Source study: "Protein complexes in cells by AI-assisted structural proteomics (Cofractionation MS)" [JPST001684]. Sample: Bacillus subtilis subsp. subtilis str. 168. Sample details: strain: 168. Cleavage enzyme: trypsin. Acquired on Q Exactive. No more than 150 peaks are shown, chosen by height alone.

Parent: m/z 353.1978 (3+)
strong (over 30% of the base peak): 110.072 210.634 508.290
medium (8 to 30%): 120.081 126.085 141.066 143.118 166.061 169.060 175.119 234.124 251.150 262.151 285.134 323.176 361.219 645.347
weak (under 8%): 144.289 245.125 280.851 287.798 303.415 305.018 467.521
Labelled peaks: 175.119: y1, 262.151: y2, 361.219: y3, 508.290: y4, 645.347: y5, 323.176: y5(2+), 245.125: y2-NH3, 169.060: b2-H2O, 251.150: int. IH, 285.134: int. HF, 110.072: immonium H, 120.081: immonium F
Leading candidate: EGLIHFVSR [99%]
Molecular formula: C48H76N14O13 | Share of listed intensity explained: 69% | Backbone bonds with an ion: 5 of 8 | From protein: DNA ligase (ligA, O31498) | Observed mass: 1056.572 Da